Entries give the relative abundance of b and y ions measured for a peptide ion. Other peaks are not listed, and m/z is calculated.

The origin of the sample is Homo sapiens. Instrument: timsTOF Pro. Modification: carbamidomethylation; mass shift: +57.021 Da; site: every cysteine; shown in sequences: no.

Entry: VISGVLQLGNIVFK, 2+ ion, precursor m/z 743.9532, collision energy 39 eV
* '294.181': 490 = y2
* '300.192': 571 = b3
* '357.213': 1000 = b4
* '393.250': 725 = y3
* '456.282': 714 = b5
* '506.334': 582 = y4
* '569.366': 112 = b6
* '620.377': 531 = y5
* '677.398': 633 = y6
* '697.424': 684 = b7
* '790.482': 918 = y7
* '810.508': 224 = b8
* '918.541': 551 = y8
* '981.573': 245 = b10
* '1031.625': 337 = y9
* '1094.657': 255 = b11
* '1130.693': 755 = y10
* '1187.715': 102 = y11
* '1274.747': 561 = y12
* '1387.831': 286 = y13

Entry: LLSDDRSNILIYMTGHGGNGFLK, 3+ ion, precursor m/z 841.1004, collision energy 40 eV
* '407.265': 239 = y3
* '415.219': 257 = y8(2+)
* '443.730': 628 = y9(2+)
* '494.254': 460 = y10(2+)
* '564.306': 1000 = b10(2+)
* '620.848': 212 = b11(2+)
* '635.351': 230 = y6
* '641.306': 460 = y12(2+)
* '692.373': 602 = y7
* '702.380': 487 = b12(2+)
* '829.432': 504 = y8
* '886.453': 522 = y9
* '901.437': 203 = b8
* '943.975': 398 = b17(2+)
* '987.501': 310 = y10
* '1014.521': 566 = b9
* '1058.018': 779 = b20(2+)
* '1118.541': 496 = y11
* '1127.605': 319 = b10
* '1131.552': 611 = b21(2+)
* '1204.605': 89 = y22(2+)

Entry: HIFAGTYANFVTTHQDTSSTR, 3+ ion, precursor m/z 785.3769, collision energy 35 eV
* '251.150': 367 = b2
* '398.219': 468 = b3
* '431.216': 596 = b8(2+)
* '450.231': 642 = y4
* '469.256': 367 = b4
* '526.277': 275 = b5
* '551.278': 752 = y5
* '561.772': 1000 = b10(2+)
* '567.263': 477 = y10(2+)
* '611.306': 202 = b11(2+)
* '627.325': 504 = b6
* '661.830': 92 = b12(2+)
* '666.305': 734 = y6
* '690.331': 275 = y12(2+)
* '712.354': 486 = b13(2+)
* '747.353': 927 = y13(2+)
* '790.388': 239 = b7
* '794.364': 578 = y7
* '861.425': 248 = b8
* '864.403': 119 = y15(2+)
* '931.423': 376 = y8
* '943.437': 661 = y17(2+)
* '952.950': 587 = b17(2+)
* '975.468': 211 = b9
* '978.956': 477 = y18(2+)
* '1032.470': 239 = y9
* '1052.490': 504 = y19(2+)
* '1090.506': 257 = b20(2+)
* '1109.032': 321 = y20(2+)
* '1133.518': 569 = y10
* '1232.587': 193 = y11
* '1423.700': 119 = b13

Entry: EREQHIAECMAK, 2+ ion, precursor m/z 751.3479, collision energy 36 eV
* '349.190': 718 = y3
* '509.221': 628 = y4
* '543.252': 385 = b4
* '638.264': 1000 = y5
* '680.311': 641 = b5
* '709.301': 539 = y6
* '793.395': 680 = b6
* '822.385': 141 = y7
* '864.432': 500 = b7
* '959.444': 346 = y8
* '993.475': 474 = b8

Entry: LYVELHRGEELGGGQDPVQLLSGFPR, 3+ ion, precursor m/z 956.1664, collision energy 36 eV
* '277.155': 80 = b2
* '476.262': 240 = y4
* '549.291': 376 = b9(2+)
* '557.324': 1000 = y10(2+)
* '613.812': 488 = b10(2+)
* '670.354': 368 = b11(2+)
* '676.378': 496 = y6
* '727.375': 568 = b13(2+)
* '764.399': 456 = y15(2+)
* '1152.603': 272 = b21(2+)
* '1295.672': 328 = y24(2+)
* '1356.727': 112 = y12

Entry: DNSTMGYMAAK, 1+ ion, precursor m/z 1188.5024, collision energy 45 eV
* '420.228': 509 = y4
* '583.291': 717 = y5
* '606.219': 189 = b6
* '640.312': 1000 = y6
* '769.282': 547 = b7
* '771.353': 792 = y7
* '872.400': 773 = y8
* '900.323': 189 = b8
* '959.432': 434 = y9
* '971.360': 189 = b9
* '1042.397': 189 = b10
* '1073.475': 396 = y10

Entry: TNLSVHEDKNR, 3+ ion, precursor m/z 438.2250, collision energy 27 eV
* '209.132': 108 = y3(2+)
* '216.098': 286 = b2
* '289.162': 92 = y2
* '391.196': 117 = b7(2+)
* '399.696': 1000 = y6(2+)
* '417.257': 366 = y3
* '449.230': 190 = y7(2+)
* '492.746': 209 = y8(2+)
* '532.284': 223 = y4
* '549.289': 151 = y9(2+)
* '606.310': 254 = y10(2+)
* '661.326': 830 = y5
* '781.384': 94 = b7
* '798.385': 452 = y6
* '897.454': 23 = y7
* '984.486': 221 = y8

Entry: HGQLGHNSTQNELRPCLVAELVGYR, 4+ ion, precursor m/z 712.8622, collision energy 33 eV
* '304.182': 308 = y5(2+)
* '315.659': 705 = b6(2+)
* '338.182': 795 = y2
* '368.703': 615 = y6(2+)
* '372.680': 539 = b7(2+)
* '395.204': 872 = y3
* '416.196': 923 = b8(2+)
* '436.230': 782 = b4
* '466.720': 654 = b9(2+)
* '493.252': 577 = b5
* '494.272': 500 = y4
* '530.750': 885 = b10(2+)
* '607.356': 667 = y5
* '630.311': 295 = b6
* '638.840': 705 = y11(2+)
* '652.292': 500 = b12(2+)
* '708.834': 1000 = b13(2+)
* '716.890': 590 = y12(2+)
* '736.399': 564 = y6
* '773.432': 526 = y13(2+)
* '786.885': 564 = b14(2+)
* '807.436': 769 = y7
* '837.953': 282 = y14(2+)
* '894.975': 872 = y15(2+)
* '906.504': 385 = y8
* '959.004': 705 = y16(2+)
* '1009.528': 680 = y17(2+)
* '1019.588': 282 = y9
* '1021.503': 615 = b18(2+)
* '1053.044': 487 = y18(2+)
* '1110.066': 436 = y19(2+)
* '1121.543': 410 = b20(2+)

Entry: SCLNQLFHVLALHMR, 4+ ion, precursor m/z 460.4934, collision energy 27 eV
* '361.154': 1000 = b3
* '443.218': 322 = y3
* '488.779': 770 = y8(2+)
* '500.737': 345 = b8(2+)
* '556.302': 126 = y4
* '603.255': 287 = b5
* '739.906': 253 = y12(2+)
* '740.424': 701 = y6
* '839.492': 264 = y7

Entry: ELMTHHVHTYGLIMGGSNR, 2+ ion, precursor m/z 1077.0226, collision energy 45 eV
* '374.174': 274 = b3
* '433.215': 322 = y4
* '475.222': 274 = b4
* '490.237': 119 = y5
* '612.281': 595 = b5
* '621.277': 583 = y6
* '734.361': 369 = y7
* '749.340': 131 = b6
* '847.445': 143 = y8
* '848.408': 369 = b7
* '904.467': 119 = y9
* '985.467': 262 = b8
* '1067.530': 1000 = y10
* '1086.515': 155 = b9
* '1168.578': 274 = y11
* '1249.578': 524 = b10
* '1305.637': 607 = y12

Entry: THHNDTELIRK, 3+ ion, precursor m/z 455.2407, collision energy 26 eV
* '239.114': 408 = b2
* '303.125': 465 = b5(2+)
* '303.214': 103 = y2
* '353.649': 239 = b6(2+)
* '376.173': 47 = b3
* '416.298': 441 = y3
* '418.170': 319 = b7(2+)
* '529.382': 639 = y4
* '563.304': 296 = y9(2+)
* '605.243': 258 = b5
* '658.425': 1000 = y5
* '706.290': 150 = b6
* '759.472': 296 = y6
* '874.499': 146 = y7
* '948.417': 52 = b8
* '988.542': 52 = y8